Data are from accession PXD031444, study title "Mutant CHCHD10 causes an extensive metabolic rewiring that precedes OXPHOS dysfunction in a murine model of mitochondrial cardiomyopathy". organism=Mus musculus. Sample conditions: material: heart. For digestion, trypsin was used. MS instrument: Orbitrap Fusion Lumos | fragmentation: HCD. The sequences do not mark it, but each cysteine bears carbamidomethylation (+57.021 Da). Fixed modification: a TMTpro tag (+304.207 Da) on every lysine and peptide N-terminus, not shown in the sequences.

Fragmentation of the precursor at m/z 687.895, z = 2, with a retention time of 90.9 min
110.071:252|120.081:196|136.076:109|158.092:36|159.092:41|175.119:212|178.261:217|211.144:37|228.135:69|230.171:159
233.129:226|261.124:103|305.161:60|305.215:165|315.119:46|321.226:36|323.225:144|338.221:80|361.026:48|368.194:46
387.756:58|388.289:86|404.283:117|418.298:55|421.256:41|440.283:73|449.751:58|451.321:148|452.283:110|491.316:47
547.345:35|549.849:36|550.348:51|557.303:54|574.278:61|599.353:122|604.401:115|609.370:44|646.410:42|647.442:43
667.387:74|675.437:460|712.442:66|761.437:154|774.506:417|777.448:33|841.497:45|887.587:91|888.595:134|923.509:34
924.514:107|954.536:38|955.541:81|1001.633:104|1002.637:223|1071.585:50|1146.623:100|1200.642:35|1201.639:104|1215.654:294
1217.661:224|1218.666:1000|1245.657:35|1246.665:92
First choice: FFIQNVFR [90%]
Calculated mass: 1373.7780 Da; Backbone bonds with an ion: 5 of 7; Taxon: Mus musculus; Measured neutral mass: 1373.775 Da
Labelled peaks:
110.071:252 [none]|120.081:196 [imm(F)]|136.076:109 [none]|158.092:36 [y_1-NH3]|159.092:41 [none]|175.119:212 [y_1]|178.261:217 [none]|211.144:37 [none]|228.135:69 [none]|230.171:159 [none]
233.129:226 [none]|261.124:103 [none]|305.161:60 [y_2-NH3]|305.215:165 [cleaved tag]|315.119:46 [none]|321.226:36 [none]|323.225:144 [none]|338.221:80 [none]|361.026:48 [none]|368.194:46 [none]
387.756:58 [none]|388.289:86 [none]|404.283:117 [none]|418.298:55 [none]|421.256:41 [y_3]|440.283:73 [none]|449.751:58 [none]|451.321:148 [none]|452.283:110 [b_1]|491.316:47 [none]
547.345:35 [none]|549.849:36 [none]|550.348:51 [none]|557.303:54 [none]|574.278:61 [none]|599.353:122 [b_2]|604.401:115 [none]|609.370:44 [none]|646.410:42 [none]|647.442:43 [none]
667.387:74 [none]|675.437:460 [none]|712.442:66 [b_3]|761.437:154 [none]|774.506:417 [none]|777.448:33 [none]|841.497:45 [none]|887.587:91 [none]|888.595:134 [none]|923.509:34 [y_7]
924.514:107 [none]|954.536:38 [b_5]|955.541:81 [none]|1001.633:104 [none]|1002.637:223 [none]|1071.585:50 [none]|1146.623:100 [none]|1200.642:35 [none]|1201.639:104 [none]|1215.654:294 [none]
1217.661:224 [none]|1218.666:1000 [none]|1245.657:35 [none]|1246.665:92 [none]